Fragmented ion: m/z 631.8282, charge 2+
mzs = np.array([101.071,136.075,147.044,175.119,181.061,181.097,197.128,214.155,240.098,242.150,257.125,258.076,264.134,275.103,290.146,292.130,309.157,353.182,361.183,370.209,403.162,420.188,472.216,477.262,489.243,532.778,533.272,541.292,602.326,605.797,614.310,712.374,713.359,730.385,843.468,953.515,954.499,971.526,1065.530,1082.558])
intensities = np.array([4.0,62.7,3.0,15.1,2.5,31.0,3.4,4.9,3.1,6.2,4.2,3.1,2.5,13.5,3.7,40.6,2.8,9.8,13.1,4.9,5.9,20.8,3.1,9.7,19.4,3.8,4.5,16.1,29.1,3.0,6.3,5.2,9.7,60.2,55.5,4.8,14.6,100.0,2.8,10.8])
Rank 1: YQQIQLQADR - near certain, 99%
PTMs: none; Elemental formula: C54H87N17O18; Calculated monoisotopic mass: 1261.6415 Da; Cleavages seen: 8 of 9; Protein match: UDP-N-acetylmuramoyl-L-alanyl-D-glutamate--2,6-diaminopimelate ligase MurE homolog, chloroplastic (KIW84_070875, A0A9D4ZSV2); Protein positions: 77-86; Taxon: Pisum sativum; Neutral mass: 1261.642 Da; Order not fixed by the main ion series: Y1-Q2
Peak assignments: 971.526 -> y8 | 136.075 -> imm. Y | 730.385 -> y6 | 843.468 -> y7 | 292.130 -> b2 | 602.326 -> y5 | 420.188 -> b3 | 489.243 -> y4 | 541.292 -> y9-18^2+ | 175.119 -> y1 | 954.499 -> y8-17 | 275.103 -> b2-17 | 361.183 -> y3 | 1082.558 -> y9-17 | 477.262 -> y8-18^2+ | 713.359 -> y6-17 | 242.150 -> internal QI | 403.162 -> b3-17 | 712.374 -> y6-18 | 370.209 -> internal QQI | 214.155 -> internal QI-28 | 953.515 -> y8-18 | 533.272 -> b4 | 257.125 -> internal QQ | 101.071 -> imm. Q | 290.146 -> y2 | 472.216 -> y4-17 | 264.134 -> a2

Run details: Species sampled: Lathyrus oleraceus. Enzyme: trypsin. Spectra from Orbitrap Eclipse.